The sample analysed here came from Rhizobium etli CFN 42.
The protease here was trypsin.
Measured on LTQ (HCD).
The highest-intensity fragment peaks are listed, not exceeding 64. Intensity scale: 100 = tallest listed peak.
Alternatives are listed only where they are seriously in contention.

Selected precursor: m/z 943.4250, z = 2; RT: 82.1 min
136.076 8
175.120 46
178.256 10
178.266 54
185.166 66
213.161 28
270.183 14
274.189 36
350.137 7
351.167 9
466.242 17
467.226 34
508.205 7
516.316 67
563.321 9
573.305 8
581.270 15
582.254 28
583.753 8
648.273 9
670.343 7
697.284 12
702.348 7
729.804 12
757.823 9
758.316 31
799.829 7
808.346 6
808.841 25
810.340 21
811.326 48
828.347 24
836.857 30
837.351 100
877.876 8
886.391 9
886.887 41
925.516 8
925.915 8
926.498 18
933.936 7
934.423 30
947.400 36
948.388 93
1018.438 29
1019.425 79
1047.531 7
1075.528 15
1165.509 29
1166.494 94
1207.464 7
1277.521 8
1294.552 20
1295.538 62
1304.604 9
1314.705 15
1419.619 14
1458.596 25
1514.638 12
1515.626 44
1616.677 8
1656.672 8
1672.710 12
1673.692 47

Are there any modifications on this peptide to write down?
Yes. Reportable: deamidation on Q15.

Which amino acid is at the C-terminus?
Arginine, i.e. R.

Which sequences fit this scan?
IVGTGYEFAHNDDYQ(deam)R
Match confidence: 95%

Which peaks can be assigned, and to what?
175.120 is y1 | 467.226 is y3 | 582.254 is y4 | 697.284 is y5 | 811.326 is y6 | 948.388 is y7 | 1019.425 is y8 | 1166.494 is y9 | 583.753 is y9²⁺ | 1295.538 is y10 | 648.273 is y10²⁺ | 1458.596 is y11 | 729.804 is y11²⁺ | 1515.626 is y12 | 758.316 is y12²⁺ | 1616.677 is y13 | 808.841 is y13²⁺ | 1673.692 is y14 | 837.351 is y14²⁺ | 886.887 is y15²⁺ | 213.161 is b2 | 270.183 is b3 | 1075.528 is b10 | 1304.604 is b12 | 1419.619 is b13 | 1277.521 is y10-H2O | 799.829 is y13-H2O²⁺ | 1656.672 is y14-NH3 | 828.347 is y14-H2O²⁺ | 877.876 is y15-H2O²⁺ | 573.305 is b6-H2O | 702.348 is b7-H2O | 185.166 is a2 | 1047.531 is a10 | 934.423 is precursor-H2O²⁺ | 350.137 is int GYE | 136.076 is Imm-Y

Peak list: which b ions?
b2, b3, b10, b12 and b13.

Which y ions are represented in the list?
y1, y3, y4, y5, y6, y7, y8, y9, y10, y11, y12, y13, y14 and y15.